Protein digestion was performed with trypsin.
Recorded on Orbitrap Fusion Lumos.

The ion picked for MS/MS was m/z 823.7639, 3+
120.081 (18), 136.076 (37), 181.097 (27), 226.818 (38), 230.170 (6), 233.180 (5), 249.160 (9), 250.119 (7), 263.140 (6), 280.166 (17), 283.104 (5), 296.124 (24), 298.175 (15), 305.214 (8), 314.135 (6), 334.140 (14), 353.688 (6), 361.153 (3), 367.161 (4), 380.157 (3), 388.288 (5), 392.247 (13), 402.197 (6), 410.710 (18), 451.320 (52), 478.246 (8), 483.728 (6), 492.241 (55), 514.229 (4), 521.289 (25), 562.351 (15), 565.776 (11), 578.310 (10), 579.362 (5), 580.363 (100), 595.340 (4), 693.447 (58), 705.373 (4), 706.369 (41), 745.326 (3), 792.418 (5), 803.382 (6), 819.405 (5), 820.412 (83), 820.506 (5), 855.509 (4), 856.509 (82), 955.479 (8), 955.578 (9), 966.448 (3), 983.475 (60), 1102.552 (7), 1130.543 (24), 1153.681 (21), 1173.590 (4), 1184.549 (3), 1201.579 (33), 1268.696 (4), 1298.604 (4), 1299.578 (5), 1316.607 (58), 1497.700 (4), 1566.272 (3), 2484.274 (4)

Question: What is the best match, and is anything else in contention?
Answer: (tmtpro)-SEGQNYFADPTVYIEK(tmtpro) (prob. 99%)

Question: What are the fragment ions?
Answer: 120.081 is Imm-F; 136.076 is Imm-Y; 263.140 is internal VY; 280.166 is internal PTV-H2O; 296.124 is internal DPT-H2O; 298.175 is internal PTV; 305.214 is cleaved tag; 314.135 is internal DPT; 334.140 is internal FAD; 392.247 is b1; 451.320 is y1; 521.289 is b2; 562.351 is y2-H2O; 578.310 is b3; 580.363 is y2; 693.447 is y3; 706.369 is b4; 792.418 is a5; 803.382 is b5-NH3; 820.412 is b5; 856.509 is y4; 955.479 is a6; 955.578 is y5; 966.448 is b6-NH3; 983.475 is b6; 1102.552 is a7; 1130.543 is b7; 1153.681 is y7; 1173.590 is a8; 1184.549 is b8-NH3; 1201.579 is b8; 1268.696 is y8; 1298.604 is b9-H2O; 1299.578 is b9-NH3; 1316.607 is b9

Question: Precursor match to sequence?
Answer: The calculated value is m/z 823.7646, and the resulting error is -0.9 ppm.

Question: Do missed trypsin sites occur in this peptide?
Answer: No, none.